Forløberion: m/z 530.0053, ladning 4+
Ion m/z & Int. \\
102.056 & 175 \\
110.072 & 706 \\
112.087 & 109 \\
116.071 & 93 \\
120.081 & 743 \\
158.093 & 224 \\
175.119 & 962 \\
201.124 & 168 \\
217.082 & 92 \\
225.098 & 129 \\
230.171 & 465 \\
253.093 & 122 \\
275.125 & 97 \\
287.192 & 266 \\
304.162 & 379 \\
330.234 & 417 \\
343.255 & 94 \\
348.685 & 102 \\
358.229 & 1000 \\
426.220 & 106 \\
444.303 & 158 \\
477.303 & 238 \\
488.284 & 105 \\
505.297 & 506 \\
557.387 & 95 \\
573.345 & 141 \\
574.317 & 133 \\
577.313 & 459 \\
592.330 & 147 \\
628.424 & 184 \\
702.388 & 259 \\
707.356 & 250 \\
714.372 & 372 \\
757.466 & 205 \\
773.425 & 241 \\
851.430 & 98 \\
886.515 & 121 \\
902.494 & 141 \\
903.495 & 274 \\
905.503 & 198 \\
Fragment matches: {"175.119": "y1 +R", "577.313": "y5", "714.372": "y6 +H", "851.430": "y7 +H", "426.220": "y7++", "287.192": "b1 +(+229.16)-G", "358.229": "b2 +A", "505.297": "b3 +F", "592.330": "b4 +S", "707.356": "b5 +D", "158.093": "y1-NH3", "348.685": "y6-H2O++", "574.317": "b4-H2O", "330.234": "a2", "477.303": "a3", "201.124": "int SL", "217.082": "int SE", "225.098": "int HS", "253.093": "int DH", "275.125": "int HH", "102.056": "imm(E)", "110.072": "imm(H)", "112.087": "imm(R-NH3)", "120.081": "imm(F)", "230.171": "intact tag"}
Call: (+229.16)-GAFSDSEDIDHHSLMAR
Estimated confidence: confident, 99%
Mods: a TMT 6/10/11-plex tag on the N-terminus
Molecular formula: C86[13C]4H138N25[15N]O31S
Mass error: +3.5 ppm
Intensity explained: 75%
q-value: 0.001
Source protein: Isoform 3 of Titin (Ttn, A2ASS6-3)
Organism: Mus musculus
Measured neutral mass: 2115.992 Da

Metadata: Organism(s): Mus musculus. Sample details: strain: C57BL/6 background; material: tibialis anterior muscle; health: mixed: healthy and Duchenne muscular dystrophy models; time: 16 weeks of age; multiplexed genotypes: wild type, mdx, mdx52 (3 mice each); fraction: IEF fraction 56. Enzyme: trypsin. The fragmentation method was HCD, and the measurements were made on Q Exactive.